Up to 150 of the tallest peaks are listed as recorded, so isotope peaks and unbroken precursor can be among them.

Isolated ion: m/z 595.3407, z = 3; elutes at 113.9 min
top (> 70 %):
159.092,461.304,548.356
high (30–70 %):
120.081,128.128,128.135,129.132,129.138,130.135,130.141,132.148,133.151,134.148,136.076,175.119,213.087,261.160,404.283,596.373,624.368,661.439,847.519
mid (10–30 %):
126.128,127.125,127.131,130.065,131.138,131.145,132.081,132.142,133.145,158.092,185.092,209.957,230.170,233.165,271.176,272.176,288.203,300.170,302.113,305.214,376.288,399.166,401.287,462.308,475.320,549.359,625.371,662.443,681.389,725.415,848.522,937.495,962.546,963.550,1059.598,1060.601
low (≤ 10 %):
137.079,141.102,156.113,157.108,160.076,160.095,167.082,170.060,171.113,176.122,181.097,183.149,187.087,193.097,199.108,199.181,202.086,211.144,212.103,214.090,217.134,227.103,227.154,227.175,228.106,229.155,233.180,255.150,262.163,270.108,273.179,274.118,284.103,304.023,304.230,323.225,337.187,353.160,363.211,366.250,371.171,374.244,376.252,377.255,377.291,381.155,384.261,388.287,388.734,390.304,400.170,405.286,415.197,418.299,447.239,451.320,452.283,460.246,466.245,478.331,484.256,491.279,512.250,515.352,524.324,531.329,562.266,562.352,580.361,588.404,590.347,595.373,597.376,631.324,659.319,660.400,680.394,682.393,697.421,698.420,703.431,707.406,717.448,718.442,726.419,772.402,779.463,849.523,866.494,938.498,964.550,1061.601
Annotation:
y1+ +R	175.119
y2+ +L	288.203
y3+ +L	401.287
y4+ +F	548.356
y5+ +I	661.439
y6+ +W	847.519
y7+ +D	962.546
y8+ +P	1059.598
b1+ +[TMTpro]-V	404.283
b2+ +G	461.304
b3+ +Y	624.368
b4+ +T	725.415
b6+ +PD	937.495
y1-H2O+	157.108
y1-NH3+	158.092
y2-NH3+	271.176
y3-NH3+	384.261
y4-NH3+	531.329
b4-H2O+	707.406
a1+	376.288
a4+	697.421
int(TP-CO)	171.113
int(TP-H2O)	181.097
int(PD-CO)	185.092
int(TP)	199.108
int(LL-CO)	199.181
int(PD)	213.087
int(LL)	227.175
int(IF-CO)	233.165
int(IF)	261.160
int(WI-CO)	272.176
int(DW-CO)	274.118
int(WI)	300.170
int(DW)	302.113
int(IFL)	374.244
int(PDW)	399.166
int(DWI)	415.197
int(WIF)	447.239
int(PDWI)	512.250
int(DWIF)	562.266
int(PDWIF)	659.319
int(PDWIFL)	772.402
immonium F	120.081
immonium Y	136.076
immonium W	159.092
tag ion	305.214
reporter ion	126.128
reporter ion	127.125
reporter ion	127.131
reporter ion	128.128
reporter ion	128.135
reporter ion	129.132
reporter ion	129.138
reporter ion	130.135
reporter ion	130.141
reporter ion	131.138
reporter ion	131.145
reporter ion	132.142
reporter ion	132.148
reporter ion	133.145
reporter ion	133.151
reporter ion	134.148
immonium Y isotope	137.079
immonium W isotope	160.095
y1+ isotope	176.122
int(PD) isotope	214.090
int(IF) isotope	262.163
int(WI-CO) isotope	273.179
a1+ isotope	377.291
int(PDW) isotope	400.170
b1+ isotope	405.286
b2+ isotope	462.308
y4+ isotope	549.359
b3+ isotope	625.371
y5+ isotope	662.443
a4+ isotope	698.420
b4+ isotope	726.419
y6+ isotope	848.522
y6+ 2nd isotope	849.523
b6+ isotope	938.498
y7+ isotope	963.550
y7+ 2nd isotope	964.550
y8+ isotope	1060.601
y8+ 2nd isotope	1061.601
Possible peptides:
* [TMTpro]-VGYTPDWIFLLR, 99%
Precursor error: +0.5 ppm
Share of listed intensity explained: 83%
Cleavages seen: 11 of 11
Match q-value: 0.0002
Species: Rattus norvegicus
Neutral mass: 1783.000 Da
Order not fixed by the main ion series: none

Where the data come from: Source species: Rattus norvegicus. Experimental condition: strain: Wistar (RjHan:WI), male; material: liver; fraction: 1. Proteolysis: trypsin. The measurements used Q Exactive HF as the mass spectrometer and HCD for fragmentation.